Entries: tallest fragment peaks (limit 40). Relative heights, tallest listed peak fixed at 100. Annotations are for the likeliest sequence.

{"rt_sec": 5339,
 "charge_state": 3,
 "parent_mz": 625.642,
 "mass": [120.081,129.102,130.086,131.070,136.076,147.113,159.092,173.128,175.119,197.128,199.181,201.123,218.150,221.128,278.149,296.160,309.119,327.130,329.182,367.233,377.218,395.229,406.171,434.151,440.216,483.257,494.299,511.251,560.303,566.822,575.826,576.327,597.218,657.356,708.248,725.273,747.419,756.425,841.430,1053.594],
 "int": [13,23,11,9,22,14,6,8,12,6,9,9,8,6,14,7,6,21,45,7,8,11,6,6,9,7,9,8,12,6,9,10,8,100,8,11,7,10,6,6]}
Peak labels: 147.113: y1, 218.150: y2, 560.303: y6, 657.356: y7, 329.182: y7(2+), 756.425: y8, 1053.594: y11, 575.826: y12(2+), 434.151: b4, 597.218: b5, 725.273: b6, 129.102: y1-18, 130.086: y1-17, 201.123: y2-17, 566.822: y12-18(2+), 708.248: b6-17, 197.128: int VP, 278.149: int PPT-18, 296.160: int PPT, 327.130: int PGGD, 395.229: int PPTV, 406.171: int NYQ, 440.216: int PGGDL, 494.299: int PPTVV, 511.251: int PGGDLA, 136.076: imm. Y, 576.327: y12(2+) iso1
Interpretation: C(mmts)GINYQPPTVVPGGDLAK
Confidence: 99%
Molecular formula: C82H131N21O25S2
Matched intensity: 80%
Backbone bonds with an ion: 9 of 17
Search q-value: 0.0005
Stretches of unproven order: C1-N4, P8-V10, G13-L16

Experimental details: Derived from Marchantia polymorpha. Enzyme used for proteolysis: trypsin. Fragmentation: HCD; instrument: Orbitrap Exploris 480.